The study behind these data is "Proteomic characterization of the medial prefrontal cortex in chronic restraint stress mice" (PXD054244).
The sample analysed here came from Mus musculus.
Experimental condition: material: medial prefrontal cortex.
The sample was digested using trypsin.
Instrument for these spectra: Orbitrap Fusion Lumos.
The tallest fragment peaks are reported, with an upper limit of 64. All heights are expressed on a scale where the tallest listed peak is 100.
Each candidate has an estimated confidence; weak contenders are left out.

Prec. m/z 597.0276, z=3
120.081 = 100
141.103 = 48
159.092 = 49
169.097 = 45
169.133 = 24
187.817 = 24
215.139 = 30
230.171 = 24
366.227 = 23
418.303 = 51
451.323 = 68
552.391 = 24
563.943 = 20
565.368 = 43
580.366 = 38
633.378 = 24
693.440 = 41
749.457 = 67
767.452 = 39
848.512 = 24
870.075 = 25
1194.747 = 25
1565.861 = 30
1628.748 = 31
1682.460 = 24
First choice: [+304.2071]-LFTTVETLEK[+304.2071]
How sure: 99%
Theoretical neutral mass: 1788.0530 Da
Error: +4.5 ppm
Intensity explained: 53%
Bond coverage: 6 of 9
Assigned peaks:
120.08  F immonium
215.14  internal TL
418.30  b1
451.32  y1
565.37  b2
580.37  y2
693.44  y3
749.46  b4-H2O
767.45  b4
848.51  b5-H2O